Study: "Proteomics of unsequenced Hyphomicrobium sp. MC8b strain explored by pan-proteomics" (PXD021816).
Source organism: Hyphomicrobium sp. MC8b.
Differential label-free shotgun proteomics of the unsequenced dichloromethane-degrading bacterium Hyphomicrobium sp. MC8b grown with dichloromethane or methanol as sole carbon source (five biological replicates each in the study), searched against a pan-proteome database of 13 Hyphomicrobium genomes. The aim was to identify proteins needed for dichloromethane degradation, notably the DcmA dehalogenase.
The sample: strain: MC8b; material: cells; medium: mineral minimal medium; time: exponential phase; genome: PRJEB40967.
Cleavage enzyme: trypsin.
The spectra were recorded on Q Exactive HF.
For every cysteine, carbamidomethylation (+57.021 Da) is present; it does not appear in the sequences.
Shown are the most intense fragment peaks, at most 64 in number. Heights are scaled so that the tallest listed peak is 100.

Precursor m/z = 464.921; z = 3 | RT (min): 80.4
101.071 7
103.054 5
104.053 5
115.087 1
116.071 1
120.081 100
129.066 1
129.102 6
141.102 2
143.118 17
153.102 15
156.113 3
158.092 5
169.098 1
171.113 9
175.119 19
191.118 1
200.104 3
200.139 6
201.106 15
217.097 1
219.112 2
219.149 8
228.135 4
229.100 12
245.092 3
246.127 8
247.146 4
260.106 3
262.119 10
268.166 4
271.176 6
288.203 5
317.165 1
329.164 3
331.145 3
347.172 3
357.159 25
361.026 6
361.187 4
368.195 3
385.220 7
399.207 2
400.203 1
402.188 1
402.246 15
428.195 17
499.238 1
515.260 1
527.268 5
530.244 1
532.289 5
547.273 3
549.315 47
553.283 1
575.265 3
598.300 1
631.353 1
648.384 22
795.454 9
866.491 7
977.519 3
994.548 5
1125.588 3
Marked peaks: 175.12: y1, 288.20: y2, 402.25: y3, 549.32: y4, 648.38: y5, 795.45: y6, 866.49: y7, 994.55: y8, 1125.59: y9, 171.11: b2, 268.17: b3, 399.21: b4, 527.27: b5, 598.30: b6, 158.09: y1-17, 271.18: y2-17, 385.22: y3-17, 532.29: y4-17, 631.35: y5-17, 977.52: y8-17, 153.10: b2-18, 143.12: a2, 141.10: int. AP-28, 169.10: int. AP, 191.12: int. AF-28, 200.10: int. QA, 200.14: int. NL-28, 201.11: int. PM-28, 219.11: int. AF, 219.15: int. FV-28, 228.14: int. NL, 229.10: int. PM, 247.15: int. FV, 260.11: int. MQ, 262.12: int. FN, 331.15: int. MQA, 347.17: int. QAF, 357.16: int. PMQ, 361.19: int. VFN, 428.20: int. APMQ, 575.27: int. PMQAF, 101.07: Imm-Q, 104.05: Imm-M, 120.08: Imm-F
Interpretation: VAPMQAFVFNLR (confident)
Modified residues: none
Monoisotopic mass: 1391.7384 Da
Share of listed intensity explained: 89%
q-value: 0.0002
Protein: Microcin C transport system substrate-binding protein (SAMN04488557_0467, A0A1I7MVP6)
Protein positions: 318-329
Residues the ladder does not order: V1-A2